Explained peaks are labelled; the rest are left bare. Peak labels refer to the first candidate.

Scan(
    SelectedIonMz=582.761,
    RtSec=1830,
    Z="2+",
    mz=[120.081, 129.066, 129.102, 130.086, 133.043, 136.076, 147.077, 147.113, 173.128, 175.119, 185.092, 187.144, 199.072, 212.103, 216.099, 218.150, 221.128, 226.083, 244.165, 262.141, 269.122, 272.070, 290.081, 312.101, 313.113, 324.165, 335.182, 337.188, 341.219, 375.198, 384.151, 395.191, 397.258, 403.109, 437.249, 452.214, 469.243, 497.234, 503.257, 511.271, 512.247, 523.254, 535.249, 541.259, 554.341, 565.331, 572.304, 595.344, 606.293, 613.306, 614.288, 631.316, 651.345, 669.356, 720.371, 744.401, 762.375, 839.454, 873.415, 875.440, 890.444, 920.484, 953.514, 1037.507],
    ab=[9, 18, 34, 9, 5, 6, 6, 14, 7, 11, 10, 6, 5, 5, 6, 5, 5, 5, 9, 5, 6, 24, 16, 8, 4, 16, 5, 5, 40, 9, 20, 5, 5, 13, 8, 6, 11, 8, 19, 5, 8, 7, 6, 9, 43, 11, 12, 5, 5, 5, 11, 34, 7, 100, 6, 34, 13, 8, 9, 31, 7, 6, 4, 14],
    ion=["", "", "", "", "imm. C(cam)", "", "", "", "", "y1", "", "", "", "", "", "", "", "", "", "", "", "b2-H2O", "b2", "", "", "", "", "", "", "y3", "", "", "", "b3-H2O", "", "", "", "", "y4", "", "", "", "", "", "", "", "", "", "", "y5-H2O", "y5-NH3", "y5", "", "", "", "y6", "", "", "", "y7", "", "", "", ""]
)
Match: EC[+57.0215]MLQQAER (prob. 0.99)
PTMs: carbamidomethylation on C2 | Monoisotopic mass: 1163.5063 Da | Bond coverage: 6 of 8 | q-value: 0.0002

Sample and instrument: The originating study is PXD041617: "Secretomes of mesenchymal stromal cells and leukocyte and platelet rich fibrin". The material is from Homo sapiens. Recorded for this sample: material: L-PRF conditioned medium; extract: conditioned medium, 3 kDa ultrafiltration. Peptides were generated by digestion with trypsin. MS instrument: LTQ Orbitrap Elite | fragmentation: HCD.